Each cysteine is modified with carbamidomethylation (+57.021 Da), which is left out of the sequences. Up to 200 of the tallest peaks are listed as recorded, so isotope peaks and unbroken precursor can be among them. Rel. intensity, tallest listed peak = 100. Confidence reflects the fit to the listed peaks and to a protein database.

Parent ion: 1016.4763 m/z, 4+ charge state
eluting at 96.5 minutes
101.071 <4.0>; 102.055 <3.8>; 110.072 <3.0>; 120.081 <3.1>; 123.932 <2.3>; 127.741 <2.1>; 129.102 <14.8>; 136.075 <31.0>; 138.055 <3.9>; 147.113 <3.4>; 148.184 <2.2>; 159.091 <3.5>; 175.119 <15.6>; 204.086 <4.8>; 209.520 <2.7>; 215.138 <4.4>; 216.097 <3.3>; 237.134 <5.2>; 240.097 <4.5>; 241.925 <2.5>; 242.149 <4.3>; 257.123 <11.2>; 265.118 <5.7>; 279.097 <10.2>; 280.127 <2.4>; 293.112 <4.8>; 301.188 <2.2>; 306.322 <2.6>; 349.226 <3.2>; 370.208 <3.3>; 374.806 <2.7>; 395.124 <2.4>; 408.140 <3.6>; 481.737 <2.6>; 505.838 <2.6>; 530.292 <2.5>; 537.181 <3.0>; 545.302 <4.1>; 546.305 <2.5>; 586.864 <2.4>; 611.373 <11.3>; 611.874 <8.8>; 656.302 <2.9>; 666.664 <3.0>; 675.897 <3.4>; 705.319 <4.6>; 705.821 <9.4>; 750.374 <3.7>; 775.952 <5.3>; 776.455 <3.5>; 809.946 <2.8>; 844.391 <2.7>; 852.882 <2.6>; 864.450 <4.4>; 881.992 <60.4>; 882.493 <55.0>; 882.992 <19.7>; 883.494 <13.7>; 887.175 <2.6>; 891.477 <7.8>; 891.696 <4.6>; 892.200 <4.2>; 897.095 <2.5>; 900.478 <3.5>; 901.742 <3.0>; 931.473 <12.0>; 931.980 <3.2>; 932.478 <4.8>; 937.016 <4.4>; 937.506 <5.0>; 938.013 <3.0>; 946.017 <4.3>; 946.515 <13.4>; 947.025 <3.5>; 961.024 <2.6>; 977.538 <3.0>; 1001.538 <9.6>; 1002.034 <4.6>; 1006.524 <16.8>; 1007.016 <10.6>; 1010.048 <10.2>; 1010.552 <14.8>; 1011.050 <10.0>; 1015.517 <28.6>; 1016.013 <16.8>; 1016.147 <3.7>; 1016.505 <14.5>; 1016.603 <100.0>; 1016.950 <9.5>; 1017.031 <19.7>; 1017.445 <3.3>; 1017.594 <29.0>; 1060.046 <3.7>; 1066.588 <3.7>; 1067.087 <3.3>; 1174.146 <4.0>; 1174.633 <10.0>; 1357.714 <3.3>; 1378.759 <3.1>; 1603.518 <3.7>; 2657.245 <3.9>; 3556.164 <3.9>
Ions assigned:
mz,ion
175.119,y1
349.226,y6^2
611.373,y11^2
675.897,y12^2
775.952,y14^2
881.992,y16^2
946.017,y17^2
1010.048,y18^2
1066.588,y19^2
1174.146,y21^2
279.097,b2
408.140,b3
537.181,b4
937.016,y17-H2O^2
1001.538,y18-NH3^2
370.208,int(QLQ)
101.071,imm(Q)
102.055,imm(E)
136.075,imm(Y)
611.874,y11^2+i
776.455,y14^2+i
882.493,y16^2+i
882.992,y16^2+2i
883.494,y16^2+3i
946.515,y17^2+i
947.025,y17^2+2i
1002.034,y18-NH3^2+i
1010.552,y18^2+i
1011.050,y18^2+2i
1067.087,y19^2+i
Best candidate: YDEEGGGEEDQDYDLSQLQQPDTVEPDAIKPVGIRR with an M+1 precursor
Confidence: 75%
Competing matches: YDEEGGGEEDQ[Deamidated]DYDLSQLQQPDTVEPDAIKPVGIRR, 5%; YDEEGGGEEDQDYDLSQ[Deamidated]LQQPDTVEPDAIKPVGIRR, 5%
Protein match: Cadherin-2 (CDH2, P19022)
Organism: Homo sapiens
Neutral mass: 4061.876 Da (M+1 peak)

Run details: Derived from Homo sapiens. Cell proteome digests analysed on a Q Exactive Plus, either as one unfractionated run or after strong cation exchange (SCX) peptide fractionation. Cleaved with trypsin. The fragmentation method was HCD.